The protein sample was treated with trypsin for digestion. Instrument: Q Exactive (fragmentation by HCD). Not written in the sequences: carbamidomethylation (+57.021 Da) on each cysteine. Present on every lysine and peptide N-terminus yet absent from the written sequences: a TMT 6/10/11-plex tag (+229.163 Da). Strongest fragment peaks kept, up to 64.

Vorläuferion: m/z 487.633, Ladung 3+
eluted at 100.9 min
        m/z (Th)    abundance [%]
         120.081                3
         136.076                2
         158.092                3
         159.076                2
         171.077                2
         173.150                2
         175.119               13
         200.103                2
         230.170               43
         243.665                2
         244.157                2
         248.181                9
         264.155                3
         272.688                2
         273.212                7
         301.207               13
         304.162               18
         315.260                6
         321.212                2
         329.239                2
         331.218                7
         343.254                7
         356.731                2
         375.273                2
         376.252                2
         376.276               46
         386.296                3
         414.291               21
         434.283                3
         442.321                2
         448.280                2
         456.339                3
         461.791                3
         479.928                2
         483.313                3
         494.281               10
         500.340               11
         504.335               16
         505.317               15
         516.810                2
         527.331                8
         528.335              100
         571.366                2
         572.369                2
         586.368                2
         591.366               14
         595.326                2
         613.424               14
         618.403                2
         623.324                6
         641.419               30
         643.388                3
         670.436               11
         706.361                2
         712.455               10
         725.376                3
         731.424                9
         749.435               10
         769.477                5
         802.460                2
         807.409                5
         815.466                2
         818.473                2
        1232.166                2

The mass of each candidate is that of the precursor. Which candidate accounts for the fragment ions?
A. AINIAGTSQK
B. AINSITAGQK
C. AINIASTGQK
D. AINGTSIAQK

(A)
A count of matched b and y ions gives 10 for A, 5 for B, 8 for C and 5 for D.

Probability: 99%
Peak annotations: 376.276 [y1 +K]; 504.335 [y2 +Q]; 591.366 [y3 +S]; 749.435 [y5 +GT]; 301.207 [b1 +A]; 414.291 [b2 +I]; 528.335 [b3 +N]; 641.419 [b4 +I]; 712.455 [b5 +A]; 769.477 [b6 +G]; 244.157 [y2-NH3++]; 731.424 [y5-H2O]; 802.460 [y6-H2O]; 273.212 [a1]; 386.296 [a2]; 500.340 [a3]; 613.424 [a4]; 159.076 [internal GT]; 230.170 [cleaved tag]